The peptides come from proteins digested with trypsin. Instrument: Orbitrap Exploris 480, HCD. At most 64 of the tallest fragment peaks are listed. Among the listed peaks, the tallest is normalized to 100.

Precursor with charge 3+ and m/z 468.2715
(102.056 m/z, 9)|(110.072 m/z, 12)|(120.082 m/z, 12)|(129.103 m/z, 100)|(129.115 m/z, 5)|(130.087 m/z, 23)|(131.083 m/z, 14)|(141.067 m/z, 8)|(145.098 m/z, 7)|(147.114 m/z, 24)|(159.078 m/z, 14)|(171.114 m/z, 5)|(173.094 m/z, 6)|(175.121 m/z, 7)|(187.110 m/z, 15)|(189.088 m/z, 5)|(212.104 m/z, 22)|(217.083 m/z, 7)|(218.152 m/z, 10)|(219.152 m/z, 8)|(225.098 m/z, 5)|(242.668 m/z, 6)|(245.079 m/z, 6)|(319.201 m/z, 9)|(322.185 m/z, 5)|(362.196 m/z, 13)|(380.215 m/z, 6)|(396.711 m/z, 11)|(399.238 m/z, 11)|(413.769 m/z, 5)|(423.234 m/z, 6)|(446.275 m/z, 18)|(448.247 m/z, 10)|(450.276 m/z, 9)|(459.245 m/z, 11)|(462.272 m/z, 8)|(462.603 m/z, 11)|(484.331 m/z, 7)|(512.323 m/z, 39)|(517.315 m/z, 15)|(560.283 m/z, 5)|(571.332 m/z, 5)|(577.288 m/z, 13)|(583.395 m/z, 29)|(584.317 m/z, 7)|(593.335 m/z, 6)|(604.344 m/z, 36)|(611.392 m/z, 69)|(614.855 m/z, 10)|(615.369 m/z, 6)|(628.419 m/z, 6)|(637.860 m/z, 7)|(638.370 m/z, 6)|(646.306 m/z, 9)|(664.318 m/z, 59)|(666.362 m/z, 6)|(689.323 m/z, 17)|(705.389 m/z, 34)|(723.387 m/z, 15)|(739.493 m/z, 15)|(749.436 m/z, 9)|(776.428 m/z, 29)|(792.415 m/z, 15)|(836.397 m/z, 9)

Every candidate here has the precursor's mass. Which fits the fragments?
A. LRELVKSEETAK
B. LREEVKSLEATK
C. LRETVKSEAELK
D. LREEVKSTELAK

A fits best. Tally of matched b and y ions: 14 for A, 4 for B, 2 for C and 4 for D.

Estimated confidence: 99%
Peak annotations: [(147.114, "y_1"), (218.152, "y_2"), (319.201, "y_3"), (448.247, "y_4"), (577.288, "y_5"), (664.318, "y_6"), (792.415, "y_7"), (396.711, "y_7++"), (399.238, "b_3"), (512.323, "b_4"), (611.392, "b_5"), (739.493, "b_6"), (413.769, "b_7++"), (593.335, "b_10++"), (129.103, "y_1-H2O"), (130.087, "y_1-NH3"), (646.306, "y_6-H2O"), (584.317, "b_10-H2O++"), (484.331, "a_4"), (583.395, "a_5"), (462.272, "parent-H2O+++"), (462.603, "parent-NH3+++"), (102.056, "immonium E"), (129.115, "immonium R")]